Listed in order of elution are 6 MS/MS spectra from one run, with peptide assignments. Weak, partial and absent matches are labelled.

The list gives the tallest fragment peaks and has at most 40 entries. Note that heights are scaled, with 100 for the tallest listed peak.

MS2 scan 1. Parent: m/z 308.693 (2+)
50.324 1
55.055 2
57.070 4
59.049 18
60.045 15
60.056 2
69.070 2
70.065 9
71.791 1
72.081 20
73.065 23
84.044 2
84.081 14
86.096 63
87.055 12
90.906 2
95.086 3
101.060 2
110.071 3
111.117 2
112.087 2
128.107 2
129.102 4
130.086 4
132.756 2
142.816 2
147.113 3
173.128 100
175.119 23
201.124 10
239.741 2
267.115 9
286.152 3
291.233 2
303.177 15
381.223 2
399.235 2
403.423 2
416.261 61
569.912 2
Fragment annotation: nothing assigned
Matches: none found

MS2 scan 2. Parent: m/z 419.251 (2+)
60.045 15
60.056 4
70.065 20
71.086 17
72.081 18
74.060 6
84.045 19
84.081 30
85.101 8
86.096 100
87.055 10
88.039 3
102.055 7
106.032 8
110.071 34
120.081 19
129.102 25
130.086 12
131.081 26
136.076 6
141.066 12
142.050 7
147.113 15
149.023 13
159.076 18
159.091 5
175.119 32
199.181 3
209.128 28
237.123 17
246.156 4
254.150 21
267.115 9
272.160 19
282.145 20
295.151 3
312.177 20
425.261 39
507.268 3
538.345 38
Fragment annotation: nothing assigned
Matches: unassigned

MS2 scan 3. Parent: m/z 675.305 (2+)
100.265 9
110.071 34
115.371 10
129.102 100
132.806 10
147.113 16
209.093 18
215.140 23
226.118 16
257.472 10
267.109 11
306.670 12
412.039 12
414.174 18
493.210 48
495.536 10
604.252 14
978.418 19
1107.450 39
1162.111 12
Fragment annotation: nothing assigned
Matches: no peptide assigned

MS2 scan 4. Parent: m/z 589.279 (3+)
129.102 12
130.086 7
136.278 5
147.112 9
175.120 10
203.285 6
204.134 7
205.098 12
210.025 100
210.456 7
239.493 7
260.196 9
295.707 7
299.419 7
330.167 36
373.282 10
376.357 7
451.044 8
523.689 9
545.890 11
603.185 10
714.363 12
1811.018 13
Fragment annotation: nothing assigned
Matches: no reliable match

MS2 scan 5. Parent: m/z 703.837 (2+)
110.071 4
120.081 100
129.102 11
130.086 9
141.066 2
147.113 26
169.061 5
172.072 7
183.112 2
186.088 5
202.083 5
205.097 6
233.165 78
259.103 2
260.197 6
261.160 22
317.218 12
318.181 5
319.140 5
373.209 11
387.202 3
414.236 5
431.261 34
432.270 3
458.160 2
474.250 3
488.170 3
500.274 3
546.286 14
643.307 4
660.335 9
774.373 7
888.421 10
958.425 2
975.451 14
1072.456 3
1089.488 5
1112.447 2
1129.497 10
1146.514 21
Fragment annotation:
* 147.11 = y1 +K
* 260.20 = y2 +L
* 317.22 = y3 +G
* 431.26 = y4 +N
* 546.29 = y5 +D
* 660.34 = y6 +N
* 774.37 = y7 +N
* 888.42 = y8 +N
* 975.45 = y9 +S
* 1089.49 = y10 +N
* 1146.51 = y11 +G
* 261.16 = b2 +LF
* 318.18 = b3 +G
* 129.10 = y1-H2O
* 130.09 = y1-NH3
* 414.24 = y4-NH3
* 643.31 = y6-NH3
* 958.43 = y9-NH3
* 1129.50 = y11-NH3
* 1072.46 = b10-H2O
* 233.17 = a2
* 172.07 = GN internal
* 202.08 = NS internal
* 205.10 = FG internal
* 259.10 = GNS internal
* 319.14 = FGN internal
* 458.16 = NNND internal
* 120.08 = F immonium
Matches:
1) LFGNSNNNDNGLK (probable)
Modifications: none; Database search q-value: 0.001; Residues whose order the peaks leave open: L1-F2

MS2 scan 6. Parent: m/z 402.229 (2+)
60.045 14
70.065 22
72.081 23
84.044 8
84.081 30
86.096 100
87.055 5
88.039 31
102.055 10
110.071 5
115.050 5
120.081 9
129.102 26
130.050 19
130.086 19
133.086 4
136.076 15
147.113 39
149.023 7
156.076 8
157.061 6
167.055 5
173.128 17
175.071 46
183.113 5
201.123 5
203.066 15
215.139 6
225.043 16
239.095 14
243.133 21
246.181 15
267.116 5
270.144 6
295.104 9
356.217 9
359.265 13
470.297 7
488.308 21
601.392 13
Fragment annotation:
* 147.11 = y1 +K
* 246.18 = y2 +V
* 359.27 = y3 +L
* 488.31 = y4 +E
* 601.39 = y5 +L
* 203.07 = b2 +DS
* 129.10 = y1-H2O
* 130.09 = y1-NH3
* 470.30 = y4-H2O
* 88.04 = a1
* 175.07 = a2
* 173.13 = SL-CO internal
* 183.11 = SL-H2O internal
* 201.12 = SL internal
* 215.14 = LE-CO internal
* 243.13 = LE internal
* 356.22 = LEL internal
* 60.05 = S immonium
* 72.08 = V immonium
* 84.04 = E-H2O immonium
* 84.08 = K-NH3 immonium
* 86.10 = L/I immonium
* 102.06 = E immonium
Matches:
1) DSLELVK (probable)
Modifications: none; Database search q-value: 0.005; Residues whose order the peaks leave open: D1-S2

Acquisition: Sample conditions: organism: Helicobacter pylori. Digestion enzyme: trypsin.